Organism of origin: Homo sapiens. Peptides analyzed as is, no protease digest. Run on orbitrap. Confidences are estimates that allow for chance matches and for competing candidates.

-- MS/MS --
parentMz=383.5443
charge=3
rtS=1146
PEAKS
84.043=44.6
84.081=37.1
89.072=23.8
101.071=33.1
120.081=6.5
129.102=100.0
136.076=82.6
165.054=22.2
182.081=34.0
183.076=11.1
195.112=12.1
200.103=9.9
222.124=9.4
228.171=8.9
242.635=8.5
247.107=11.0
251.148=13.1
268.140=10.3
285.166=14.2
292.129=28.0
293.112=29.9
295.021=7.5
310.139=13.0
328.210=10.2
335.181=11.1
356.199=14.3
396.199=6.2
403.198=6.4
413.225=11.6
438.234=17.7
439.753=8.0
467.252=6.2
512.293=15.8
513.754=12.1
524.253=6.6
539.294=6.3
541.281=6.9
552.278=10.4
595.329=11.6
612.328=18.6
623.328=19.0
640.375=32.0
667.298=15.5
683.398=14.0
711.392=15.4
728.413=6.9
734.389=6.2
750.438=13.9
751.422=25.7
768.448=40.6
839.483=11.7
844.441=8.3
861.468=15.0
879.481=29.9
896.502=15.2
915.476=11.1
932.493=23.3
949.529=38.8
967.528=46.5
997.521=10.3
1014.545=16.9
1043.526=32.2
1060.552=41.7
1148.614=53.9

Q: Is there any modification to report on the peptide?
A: No, none to report.

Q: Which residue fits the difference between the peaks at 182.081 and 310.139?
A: Measured gap 128.058 versus residue mass 128.059: a match to glutamine (Q).

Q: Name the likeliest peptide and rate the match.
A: AQRQQVKQY
Estimated confidence: very high
Could also be: none in contention

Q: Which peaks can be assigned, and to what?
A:
- Y immonium, 136.076
- p, 1148.614
- Q-NH3 immonium, 84.043
- y8-NH3, 1060.552
- y7, 949.529
- K-NH3 immonium, 84.081
- y1, 182.081
- Q immonium, 101.071
- y2-NH3, 293.112
- y2-H2O, 292.129
- y7-NH3, 932.493
- y3, 438.234
- RQQV internal, 512.293
- b6, 711.392
- a6, 683.398
- y2, 310.139
- b7, 839.483
- QRQ internal, 413.225
- b2-NH3, 183.076
- a3, 328.210
- b2, 200.103
- b4(2+), 242.635
- QRQQ internal, 541.281
- y8(2+), 539.294

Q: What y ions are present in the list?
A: y1, y2, y3, y7 and y8.

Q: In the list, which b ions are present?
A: b2, b4, b6 and b7.